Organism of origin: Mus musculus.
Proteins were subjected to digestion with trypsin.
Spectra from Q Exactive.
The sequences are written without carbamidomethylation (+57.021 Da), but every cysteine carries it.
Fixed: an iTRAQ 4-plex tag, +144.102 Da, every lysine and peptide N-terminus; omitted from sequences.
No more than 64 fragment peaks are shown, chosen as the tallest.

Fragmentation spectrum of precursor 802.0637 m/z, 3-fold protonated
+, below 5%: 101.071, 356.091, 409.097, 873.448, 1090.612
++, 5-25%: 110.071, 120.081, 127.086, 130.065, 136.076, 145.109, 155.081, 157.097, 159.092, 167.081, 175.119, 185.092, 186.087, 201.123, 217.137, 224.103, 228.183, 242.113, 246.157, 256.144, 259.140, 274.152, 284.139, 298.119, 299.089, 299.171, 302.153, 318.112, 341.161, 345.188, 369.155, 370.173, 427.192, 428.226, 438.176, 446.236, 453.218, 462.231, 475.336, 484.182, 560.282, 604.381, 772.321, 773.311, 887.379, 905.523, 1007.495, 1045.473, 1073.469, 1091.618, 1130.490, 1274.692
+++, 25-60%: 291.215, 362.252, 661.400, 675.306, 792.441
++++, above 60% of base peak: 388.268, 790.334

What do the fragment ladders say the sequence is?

The uncharged mass of the precursor at m/z 802.0637 (3+) is 2403.169 Da.

y series, C-terminal residue first, counted from water plus a proton (19.018):
y1 291.215: +272.197 = K(+144.10)
y2 362.252: +71.037 = A
y3 475.336: +113.084 = L/I
y4 604.381: +129.045 = E
y5 661.400: +57.019 = G
y6 792.441: +131.041 = M
y7 905.523: +113.082 = L/I
y9 1090.612: +185.089 = a gap that may be A + N, or G + Q (this step gives no order)
y11 1274.692: +184.080 = a gap that may be P + S (this step gives no order)
From the final y ion to the full peptide (MH+): 1129.48 = residues not identified by this step

Start at 1.007 (a proton) and follow the b series from the N-terminus:
b1 274.152: +273.145 = E with the terminal +144.10
b2 345.188: +71.036 = A
b3 446.236: +101.048 = T
b4 560.282: +114.046 = N
b5 675.306: +115.024 = D
b6 790.334: +115.028 = D
b7 887.379: +97.045 = P
b8 1073.469: +186.090 = W
b9 1130.490: +57.021 = G

Putting the steps together: EATNDDPWG[184.080 Da][185.089 Da]LMGELAK. This is not a full sequence. I and L are not distinguished.

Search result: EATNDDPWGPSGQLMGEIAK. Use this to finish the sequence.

184.080 = PS (calculated 184.085)
185.089 = GQ (calculated 185.080)
Total: 2403.162 Da calculated, 2403.169 Da from the precursor.

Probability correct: 99%
Peak annotations:
Imm-Q 101.07
GP-CO internal 127.09
cleaved tag 145.11
GP internal 155.08
PS-CO internal 157.10
Imm-W 159.09
PS-H2O internal 167.08
PS internal 185.09
GQ internal 186.09
GPS-H2O internal 224.10
GPS internal 242.11
a1 246.16
PW-CO internal 256.14
b1 274.15
PW internal 284.14
y1 291.22
GQL internal 299.17
LMG internal 302.15
MGE internal 318.11
PWG internal 341.16
b2 345.19
y2 362.25
PSGQ internal 370.17
b3-H2O 428.23
b3 446.24
y3 475.34
b4 560.28
y4 604.38
y5 661.40
b5 675.31
b6-H2O 772.32
b6-NH3 773.31
b6 790.33
y6 792.44
b7 887.38
y7 905.52
a8 1045.47
b8 1073.47
y9 1090.61
y9 isotope 1091.62
b9 1130.49
y11 1274.69